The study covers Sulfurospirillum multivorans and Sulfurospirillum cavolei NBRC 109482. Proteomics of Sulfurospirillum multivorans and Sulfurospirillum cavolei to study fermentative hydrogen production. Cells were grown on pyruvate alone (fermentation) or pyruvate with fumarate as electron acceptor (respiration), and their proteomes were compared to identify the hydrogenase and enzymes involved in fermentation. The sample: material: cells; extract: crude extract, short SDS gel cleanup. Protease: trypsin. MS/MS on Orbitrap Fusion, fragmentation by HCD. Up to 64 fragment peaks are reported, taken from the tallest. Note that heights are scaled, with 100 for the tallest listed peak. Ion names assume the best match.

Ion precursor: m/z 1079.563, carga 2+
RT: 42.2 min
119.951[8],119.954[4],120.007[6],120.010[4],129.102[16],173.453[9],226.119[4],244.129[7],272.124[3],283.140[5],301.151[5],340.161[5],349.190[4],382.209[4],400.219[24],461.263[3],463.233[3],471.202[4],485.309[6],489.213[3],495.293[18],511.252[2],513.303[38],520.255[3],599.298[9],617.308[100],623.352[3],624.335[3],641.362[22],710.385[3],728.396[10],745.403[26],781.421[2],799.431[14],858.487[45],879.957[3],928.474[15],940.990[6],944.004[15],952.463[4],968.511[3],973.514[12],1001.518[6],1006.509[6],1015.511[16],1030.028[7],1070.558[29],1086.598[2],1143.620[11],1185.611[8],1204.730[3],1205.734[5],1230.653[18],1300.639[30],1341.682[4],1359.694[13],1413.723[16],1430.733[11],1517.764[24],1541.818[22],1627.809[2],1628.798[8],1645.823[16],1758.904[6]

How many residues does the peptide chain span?
Number of residues: 21.

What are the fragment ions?
349.19 y3; 463.23 y4; 520.26 y5; 617.31 y6; 745.40 y7; 858.49 y8; 973.51 y9; 1086.60 y10; 1143.62 y11; 1230.65 y12; 1359.69 y13; 1430.73 y14; 1517.76 y15; 1645.82 y16; 1758.90 y17; 879.96 y17^2+; 944.00 y18^2+; 1001.52 y19^2+; 1030.03 y20^2+; 272.12 b3; 400.22 b4; 513.30 b5; 641.36 b6; 728.40 b7; 799.43 b8; 928.47 b9; 1015.51 b10; 1185.61 b12; 1300.64 b13; 1413.72 b14; 1541.82 b15; 940.99 b19^2+; 1006.51 b20^2+; 1341.68 y13-18; 1627.81 y16-18; 1628.80 y16-17; 382.21 b4-18; 495.29 b5-18; 623.35 b6-18; 624.34 b6-17; 710.39 b7-18; 781.42 b8-18; 129.10 a2; 244.13 a3; 485.31 a5; 1070.56 p-18^2+; 301.15 int. GDK; 340.16 int. PGNA; 471.20 int. PGNAM

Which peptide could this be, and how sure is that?
  VGDKIQSAESGLDIKPGNAMK: secure, 99%

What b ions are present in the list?
b3, b4, b5, b6, b7, b8, b9, b10, b12, b13, b14, b15, b19 and b20.